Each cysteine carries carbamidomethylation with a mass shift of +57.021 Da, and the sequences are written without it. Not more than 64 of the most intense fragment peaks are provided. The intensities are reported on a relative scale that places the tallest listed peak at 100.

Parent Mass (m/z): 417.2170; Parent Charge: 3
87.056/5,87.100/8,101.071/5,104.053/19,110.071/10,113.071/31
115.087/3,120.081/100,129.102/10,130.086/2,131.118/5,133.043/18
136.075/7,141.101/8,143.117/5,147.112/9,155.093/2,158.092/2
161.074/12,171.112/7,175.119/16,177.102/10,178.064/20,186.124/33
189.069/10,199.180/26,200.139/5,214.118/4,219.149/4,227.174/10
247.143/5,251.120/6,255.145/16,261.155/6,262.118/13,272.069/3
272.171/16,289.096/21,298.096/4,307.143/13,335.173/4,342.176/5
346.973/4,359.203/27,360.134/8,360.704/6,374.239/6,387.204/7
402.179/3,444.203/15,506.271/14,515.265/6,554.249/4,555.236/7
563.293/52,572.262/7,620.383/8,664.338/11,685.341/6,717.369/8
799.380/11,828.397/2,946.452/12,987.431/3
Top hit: LICQATGFSPR (secure, 99%)
Modified residues: only the fixed ones
Molecular formula: C54H88N16O16S
Mass error: +0.5 ppm
Matched intensity: 50%
Bonds covered: 9 of 10
Neutral mass: 1248.629 Da
Residues whose order the peaks leave open: none
Ions assigned: {"imm(Q)": 101.071, "imm(F)": 120.081, "imm(C(cam))": 133.043, "y1-17": 158.092, "y1": 175.119, "a2": 199.180, "b2": 227.174, "y2-17": 255.145, "y2": 272.171, "CQ internal": 289.096, "y3-17": 342.176, "y3": 359.203, "CQA internal": 360.134, "b3": 387.204, "ICQ internal": 402.179, "y4": 506.271, "b4": 515.265, "y5": 563.293, "y6": 664.338, "y7-18": 717.369}

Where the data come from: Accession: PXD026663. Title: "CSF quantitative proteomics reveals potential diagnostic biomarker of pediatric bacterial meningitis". The sample is from Homo sapiens. The sample: material: cerebrospinal fluid. Proteolytic enzyme: trypsin. Tandem mass spectra were obtained on Q Exactive. Fragment m/z values are singly charged equivalents where a charge could be assigned, and as recorded otherwise.